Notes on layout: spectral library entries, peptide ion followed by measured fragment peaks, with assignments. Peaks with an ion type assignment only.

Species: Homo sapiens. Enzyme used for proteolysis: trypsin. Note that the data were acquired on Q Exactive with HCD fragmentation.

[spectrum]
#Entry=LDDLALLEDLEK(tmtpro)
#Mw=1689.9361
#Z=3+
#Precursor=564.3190
# m/z Abundance ion
102.06 27 E immonium
157.13 13 internal-LA-CO
185.13 24 internal-LA
199.18 14 internal-LL-CO
201.12 49 a2
215.14 14 internal-LE-CO
217.08 4 internal-ED-CO
226.16 7 y1++
227.07 12 internal-ED-H2O
227.18 14 internal-LL
229.12 34 b2
231.06 5 internal-DD
243.13 18 internal-LE
245.08 11 internal-ED
281.68 9 y2-H2O++
298.21 13 internal-LAL
300.16 28 internal-DLA
305.21 17 whole tag
316.15 5 a3
326.14 5 b3-H2O
340.15 5 internal-LED-H2O
344.15 65 b3
358.16 21 internal-LED
413.24 9 internal-DLAL
415.18 37 internal-DDLA
429.23 8 a4
451.32 100 y1
457.23 10 b4
500.27 7 a5
510.26 7 b5-H2O
528.27 21 b5
562.35 17 y2-H2O
580.36 67 y2
613.36 5 a6
641.35 9 b6
693.45 9 y3
808.47 6 y4
Probability: 99%

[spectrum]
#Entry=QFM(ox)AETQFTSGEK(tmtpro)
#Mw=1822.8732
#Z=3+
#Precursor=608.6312
# m/z Abundance ion
101.07 16 a1
102.06 15 E immonium
120.08 100 F immonium
145.06 6 internal-SG
159.08 8 internal-GE-CO
187.07 5 internal-GE
219.08 6 internal-M(ox)A
230.11 10 internal-TQ
248.14 5 a2
258.12 6 b2-H2O
276.13 4 b2
281.68 5 y2-H2O++
305.21 22 whole tag
359.17 5 b3-CH4SO
405.16 6 b3-H2O
406.14 35 b3-NH3
423.17 5 b3
451.32 90 y1
476.20 4 b4-H2O
477.18 5 b4-NH3
562.35 5 y2-H2O
580.36 12 y2
605.24 6 b5-H2O
623.25 6 b5
637.38 24 y3
724.42 21 y4
825.46 6 y5
Probability: 99%

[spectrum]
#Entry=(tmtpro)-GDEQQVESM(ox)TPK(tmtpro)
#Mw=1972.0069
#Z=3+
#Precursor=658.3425
# m/z Abundance ion
101.07 24 Q immonium
102.06 10 E immonium
201.12 2 internal-VE-CO
229.12 5 internal-VE
235.07 8 internal-SM(ox)
249.09 3 internal-M(ox)T
257.12 4 internal-QQ
274.69 18 y2++
305.21 11 whole tag
336.12 4 internal-SM(ox)T
362.24 10 b1
451.32 38 y1
477.26 49 b2
548.37 100 y2
578.31 8 a3
606.30 50 b3
631.41 4 y3-H2O
649.42 11 y3
706.37 8 a4
716.35 3 b4-H2O
732.46 3 y4-CH4SO
734.36 46 b4
819.49 4 y5-CH4SO
834.43 10 a5
845.40 3 b5-NH3
862.42 45 b5
933.50 4 a6
948.53 3 y6-CH4SO
961.49 7 b6
1090.53 7 b7
Probability: 99%

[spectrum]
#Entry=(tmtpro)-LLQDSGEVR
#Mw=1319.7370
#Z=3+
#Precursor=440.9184
# m/z Abundance ion
101.07 20 Q immonium
102.06 8 E immonium
112.09 3 R-NH3 immonium
145.06 3 internal-SG
158.09 8 y1-NH3
175.12 24 y1
187.07 7 internal-GE
244.09 3 internal-QD
257.16 8 y2-NH3
274.10 7 internal-SGE
274.19 28 y2
305.21 30 whole tag
385.22 2 y3-H2O
389.13 2 internal-DSGE
390.30 32 a1
403.23 4 y3
418.30 100 b1
460.25 14 y4
503.39 4 a2
531.38 22 b2
547.28 23 y5
644.30 3 y6-H2O
662.31 18 y6
773.34 6 y7-NH3
790.37 3 y7
Probability: 99%

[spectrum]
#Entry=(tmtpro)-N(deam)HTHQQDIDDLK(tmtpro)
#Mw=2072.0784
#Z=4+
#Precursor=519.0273
# m/z Abundance ion
101.07 8 Q immonium
110.07 31 H immonium
201.12 18 internal-DI-CO
229.12 10 internal-DI
239.11 5 internal-HT
266.12 4 internal-HQ
279.15 3 b2++
305.21 12 whole tag
389.20 4 b4-H2O++
389.52 7 b7+++
398.21 9 b4++
420.24 29 b1
451.32 100 y1
453.23 4 b5-H2O++
462.24 15 b5++
509.21 4 internal-HQQD
526.27 7 b6++
557.30 9 b2
564.40 9 y2
574.77 5 b7-H2O++
575.27 8 b7-NH3++
583.78 29 b7++
640.34 5 b3-H2O
658.35 9 b3
679.43 4 y3
697.83 3 b9++
755.35 4 b10++
794.46 3 y4
795.40 6 b4
Probability: 99%